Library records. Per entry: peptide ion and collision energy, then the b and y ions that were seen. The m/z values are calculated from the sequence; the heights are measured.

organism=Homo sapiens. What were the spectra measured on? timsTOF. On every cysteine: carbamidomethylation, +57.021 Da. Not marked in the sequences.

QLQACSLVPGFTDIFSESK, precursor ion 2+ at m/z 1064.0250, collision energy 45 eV
363.187 86 y(3)
370.208 44 b(3)
441.246 100 b(4)
597.288 55 y(5)
601.276 46 b(5)
801.392 49 b(7)
825.399 57 y(7)
900.461 78 b(8)
1054.535 29 b(10)
1130.536 25 y(10)
1227.589 86 y(11)
1326.658 35 y(12)
1526.774 29 y(14)
1686.804 56 y(15)

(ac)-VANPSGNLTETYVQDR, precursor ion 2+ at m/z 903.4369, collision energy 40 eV
418.204 35 y(3)
424.219 46 b(4)
517.273 79 y(4)
682.315 88 b(7)
781.384 100 y(6)
795.400 47 b(8)
896.447 75 b(9)
910.427 50 y(7)
1011.474 38 y(8)
1126.537 58 b(11)
1238.601 62 y(10)
1289.601 98 b(12)
1295.623 43 y(11)
1382.655 79 y(12)
1479.707 53 y(13)

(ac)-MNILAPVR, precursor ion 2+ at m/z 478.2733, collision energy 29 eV
288.101 33 b(2)
371.240 53 y(3)
401.185 25 b(3)
442.277 95 y(4)
514.269 12 b(4)
555.361 100 y(5)
668.445 42 y(6)
782.488 32 y(7)